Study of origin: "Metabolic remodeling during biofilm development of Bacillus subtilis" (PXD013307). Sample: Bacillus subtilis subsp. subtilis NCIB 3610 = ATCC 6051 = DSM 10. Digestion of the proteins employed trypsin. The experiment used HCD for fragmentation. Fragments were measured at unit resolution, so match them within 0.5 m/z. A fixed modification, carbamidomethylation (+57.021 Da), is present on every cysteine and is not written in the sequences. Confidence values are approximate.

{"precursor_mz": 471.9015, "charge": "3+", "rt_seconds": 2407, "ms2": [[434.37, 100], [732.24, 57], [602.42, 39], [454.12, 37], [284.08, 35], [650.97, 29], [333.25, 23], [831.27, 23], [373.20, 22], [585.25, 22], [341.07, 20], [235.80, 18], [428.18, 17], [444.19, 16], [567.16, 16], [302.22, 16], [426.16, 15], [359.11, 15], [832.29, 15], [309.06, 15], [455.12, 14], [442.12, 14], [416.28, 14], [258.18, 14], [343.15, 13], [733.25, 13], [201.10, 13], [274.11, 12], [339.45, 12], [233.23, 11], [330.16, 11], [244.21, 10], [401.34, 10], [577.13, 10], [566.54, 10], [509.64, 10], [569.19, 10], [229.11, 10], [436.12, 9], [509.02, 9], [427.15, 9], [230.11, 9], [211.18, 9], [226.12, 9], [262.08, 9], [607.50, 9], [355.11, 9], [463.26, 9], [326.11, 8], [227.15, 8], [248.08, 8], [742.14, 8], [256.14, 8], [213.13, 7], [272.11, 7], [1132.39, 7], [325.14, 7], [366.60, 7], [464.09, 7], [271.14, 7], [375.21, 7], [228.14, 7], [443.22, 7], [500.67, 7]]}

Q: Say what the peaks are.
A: b2 211.18, y4++ 235.80, y2 262.08, y3 333.25, y6++ 366.60, y7++ 416.28, y11+++ 434.37, y8++ 509.64, y5-H2O or y9++ 567.16, b10++ 577.13, y5 585.25, y10++ 602.42, y11++ 650.97, y6 732.24, y6 iso1 733.25, y7 831.27, y7 iso1 832.29, y9 1132.39

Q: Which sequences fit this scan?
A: IPADWVFDHASR
P(correct): 99%
Other possibilities: none

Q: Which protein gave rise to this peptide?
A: Endospore coat-associated protein YutH (yutH, O32123), residues 212 to 223.

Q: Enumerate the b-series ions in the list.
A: b2 and b10.

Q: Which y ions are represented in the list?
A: y2, y3, y4, y5, y6, y7, y8, y9, y10 and y11.

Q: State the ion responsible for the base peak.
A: m/z 434.37 is labelled y11+++, which refers to the last 11 residues (PADWVFDHASR), charge 3+.